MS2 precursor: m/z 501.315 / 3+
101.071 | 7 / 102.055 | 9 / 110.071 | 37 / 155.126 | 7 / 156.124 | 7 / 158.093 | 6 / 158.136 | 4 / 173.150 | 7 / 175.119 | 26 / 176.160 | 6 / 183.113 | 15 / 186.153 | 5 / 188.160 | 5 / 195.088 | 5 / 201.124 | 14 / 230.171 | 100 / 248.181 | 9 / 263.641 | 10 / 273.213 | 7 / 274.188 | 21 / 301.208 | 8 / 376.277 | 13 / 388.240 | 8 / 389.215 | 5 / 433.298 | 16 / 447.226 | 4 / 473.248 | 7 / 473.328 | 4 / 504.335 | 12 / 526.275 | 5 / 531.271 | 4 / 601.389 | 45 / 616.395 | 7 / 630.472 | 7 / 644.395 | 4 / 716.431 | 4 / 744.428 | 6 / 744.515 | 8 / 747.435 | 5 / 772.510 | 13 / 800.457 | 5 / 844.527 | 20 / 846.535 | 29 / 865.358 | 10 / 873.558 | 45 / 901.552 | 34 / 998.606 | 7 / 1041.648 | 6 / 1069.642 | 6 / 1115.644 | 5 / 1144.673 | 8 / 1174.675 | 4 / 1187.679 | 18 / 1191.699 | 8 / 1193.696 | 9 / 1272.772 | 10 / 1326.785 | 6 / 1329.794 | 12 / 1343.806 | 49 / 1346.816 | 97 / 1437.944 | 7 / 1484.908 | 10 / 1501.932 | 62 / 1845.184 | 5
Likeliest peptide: [TMT6plex]-AK[TMT6plex]NEPAGK[TMT6plex], 99%
PTMs: a TMT 6/10/11-plex tag on the N-terminus, a TMT 6/10/11-plex tag on K2 and a TMT 6/10/11-plex tag on K8 | Explained intensity: 41% | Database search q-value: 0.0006 | From protein: Scaffold attachment factor B2 (SAFB2, Q14151) | Protein positions: 483-490 | Organism: Homo sapiens | Order not shown by the fragments: K2-N3
Peak annotations: 376.277 [y1+] | 433.298 [y2+] | 504.335 [y3+] | 601.389 [y4+] | 301.208 [b1+] | 772.510 [b3+] | 901.552 [b4+] | 998.606 [b5+] | 1069.642 [b6+] | 273.213 [a1+] | 630.472 [a2+] | 744.515 [a3+] | 873.558 [a4+] | 1041.648 [a6+] | 1501.932 [parent+] | 102.055 [imm(E)] | 230.171 [whole tag]

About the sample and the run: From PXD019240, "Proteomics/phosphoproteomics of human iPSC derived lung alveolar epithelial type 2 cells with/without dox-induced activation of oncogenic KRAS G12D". The sample originates from Homo sapiens. Conditions of this sample: strain: iPSC line with NKX2-1 GFP and SFTPC tdTomato reporters; material: iPSC-derived alveolar epithelial type 2 cells; genotype: doxycycline-inducible KRAS G12D in AAVS1; extract: whole proteome; tmt mix: doxycycline vs vehicle. The proteins underwent trypsin digestion. Instrument for these spectra: Q Exactive HF-X. Where isotope peaks gave a fragment's charge, it was converted to its singly charged m/z.